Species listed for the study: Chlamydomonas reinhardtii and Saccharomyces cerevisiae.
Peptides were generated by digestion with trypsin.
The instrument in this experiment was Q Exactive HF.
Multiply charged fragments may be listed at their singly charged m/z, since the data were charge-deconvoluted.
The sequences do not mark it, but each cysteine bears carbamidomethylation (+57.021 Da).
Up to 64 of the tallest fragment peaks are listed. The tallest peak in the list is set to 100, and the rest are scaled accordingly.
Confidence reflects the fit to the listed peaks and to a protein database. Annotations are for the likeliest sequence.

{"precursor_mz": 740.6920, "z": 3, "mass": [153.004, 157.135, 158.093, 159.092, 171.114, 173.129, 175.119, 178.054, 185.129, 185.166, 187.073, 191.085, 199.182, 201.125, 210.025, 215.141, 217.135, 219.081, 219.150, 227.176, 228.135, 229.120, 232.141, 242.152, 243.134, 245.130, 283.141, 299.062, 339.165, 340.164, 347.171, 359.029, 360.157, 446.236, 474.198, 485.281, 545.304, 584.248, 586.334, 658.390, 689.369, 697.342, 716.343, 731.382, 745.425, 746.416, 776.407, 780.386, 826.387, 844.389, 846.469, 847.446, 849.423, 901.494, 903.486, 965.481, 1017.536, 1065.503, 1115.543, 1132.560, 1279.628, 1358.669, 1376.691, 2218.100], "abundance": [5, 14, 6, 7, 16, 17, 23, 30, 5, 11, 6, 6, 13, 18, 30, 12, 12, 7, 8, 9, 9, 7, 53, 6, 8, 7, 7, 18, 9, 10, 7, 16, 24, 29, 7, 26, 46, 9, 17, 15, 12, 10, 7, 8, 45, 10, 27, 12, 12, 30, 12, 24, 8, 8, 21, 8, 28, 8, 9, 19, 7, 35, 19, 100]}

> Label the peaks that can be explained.
mz,ion
175.12,y1
232.14,y2
347.17,y3
446.24,y4
545.30,y5
658.39,y6
745.43,y7
846.47,y8
903.49,y9
1017.54,y10
1132.56,y11
1279.63,y12
1376.69,y13
219.08,b2
844.39,b8
158.09,y1-NH3
1115.54,y11-NH3
1358.67,y13-H2O
283.14,b3-CH4SO
340.16,b4-CH4SO
584.25,b6-H2O
697.34,b7-H2O
780.39,b8-CH4SO
826.39,b8-H2O
191.09,a2
173.13,internal SL-CO
201.13,internal SL
215.14,internal TL
217.14,internal PF-CO
243.13,internal LE
245.13,internal PF
360.16,internal PFD
474.20,internal PFDN

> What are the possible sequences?
M[Oxidation]AQGPTLEPFDNGTSLVVDGR (prob. 99%)